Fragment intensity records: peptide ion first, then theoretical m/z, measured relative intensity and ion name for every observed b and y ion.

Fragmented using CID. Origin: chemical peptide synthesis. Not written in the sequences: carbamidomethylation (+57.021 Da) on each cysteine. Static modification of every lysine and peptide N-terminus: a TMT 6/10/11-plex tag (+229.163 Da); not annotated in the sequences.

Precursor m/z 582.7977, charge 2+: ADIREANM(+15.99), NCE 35
166.0532 [0.020](y1) 280.0962 [0.020](y2) 301.2073 [0.090](b1) 318.6421 [0.010](y5²⁺) 343.2133 [0.020](b4²⁺) 375.1842 [0.010](y6²⁺) 407.7346 [0.070](b5²⁺) 416.2343 [1.000](b2)
432.6976 [0.020](y7²⁺) 443.2532 [0.050](b6²⁺) 480.1759 [0.020](y4) 500.2747 [0.890](b7²⁺) 529.3184 [0.140](b3) 636.2770 [0.030](y5) 685.4194 [0.330](b4) 749.3610 [0.660](y6)
814.4620 [0.030](b5) 864.3880 [0.040](y7) 885.4991 [0.010](b6) 999.5421 [0.110](b7)

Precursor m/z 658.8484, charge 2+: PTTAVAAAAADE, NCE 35
263.0874 [0.161](y2) 334.1245 [0.194](y3) 405.1616 [0.452](y4) 428.2707 [0.065](b2) 476.1987 [0.452](y5) 529.3184 [0.355](b3) 547.2358 [0.194](y6) 600.3555 [0.968](b4)
618.2729 [0.258](y7) 699.4238 [0.387](b5) 717.3414 [0.129](y8) 770.4610 [0.322](b6) 788.3785 [0.032](y9) 841.4981 [0.677](b7) 912.5352 [1.000](b8) 983.5723 [0.484](b9)
1054.6094 [0.161](b10) 1169.6364 [0.032](b11)

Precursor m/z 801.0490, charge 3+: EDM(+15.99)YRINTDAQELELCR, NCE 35
448.2337 [0.222](y3) 474.2397 [0.444](b2) 690.3604 [0.222](y5) 692.3242 [0.667](b9²⁺) 784.3385 [0.111](b4) 856.3934 [0.222](b12²⁺) 964.4537 [0.444](y15²⁺) 977.4567 [0.444](b14²⁺)
1018.4986 [1.000](y8) 1114.0140 [0.111](b16²⁺)

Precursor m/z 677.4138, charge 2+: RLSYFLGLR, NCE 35
229.6579 [0.020](y4²⁺) 288.2030 [0.020](y2) 345.2245 [0.110](y3) 375.2290 [0.020](b4²⁺) 386.2713 [0.340](b1) 448.7632 [0.090](b5²⁺) 458.3085 [0.080](y4) 499.3554 [0.050](b2)
505.3052 [0.150](b6²⁺) 533.8160 [0.520](b7²⁺) 586.3874 [0.050](b3) 590.3580 [0.750](b8²⁺) 605.3770 [0.090](y5) 749.4507 [0.070](b4) 768.4403 [0.090](y6) 855.4723 [0.260](y7)
896.5192 [0.150](b5) 968.5564 [1.000](y8) 1009.6032 [0.190](b6) 1066.6246 [0.330](b7) 1179.7087 [0.790](b8)

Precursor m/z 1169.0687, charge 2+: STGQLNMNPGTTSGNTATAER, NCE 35
375.1987 [0.054](y3) 418.2499 [0.041](b2) 475.2714 [0.081](b3) 476.2463 [0.068](y4) 547.2834 [0.054](y5) 603.3300 [0.338](b4) 631.8022 [0.014](y13²⁺) 648.3311 [0.068](y6)
688.8237 [0.081](y14²⁺) 716.4140 [0.257](b5) 762.3741 [0.027](y7) 819.3955 [0.068](y8) 830.4570 [0.365](b6) 906.4276 [0.176](y9) 961.4974 [0.270](b7) 1007.4752 [0.108](y10)
1075.5404 [0.946](b8) 1108.5229 [0.122](y11) 1229.6146 [0.054](b10) 1262.5972 [1.000](y13) 1330.6622 [0.041](b11) 1376.6400 [0.216](y14) 1431.7100 [0.027](b12) 1507.6805 [0.081](y15)
1575.7634 [0.027](b14) 1621.7235 [0.095](y16) 1689.8064 [0.014](b15) 1734.8075 [0.054](y17) 1862.8661 [0.054](y18) 1919.8876 [0.027](y19)

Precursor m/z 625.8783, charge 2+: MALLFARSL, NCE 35
219.1339 [0.060](y2) 361.2107 [0.240](b1) 375.2350 [0.030](y3) 432.2478 [0.250](b2) 446.2722 [0.070](y4) 516.8149 [1.000](b7²⁺) 545.3318 [0.430](b3) 560.3309 [0.270](b8²⁺)
593.3406 [0.210](y5) 658.4160 [0.680](b4) 706.4246 [0.260](y6) 805.4844 [0.430](b5) 819.5087 [0.290](y7) 876.5215 [0.290](b6) 890.5458 [0.600](y8)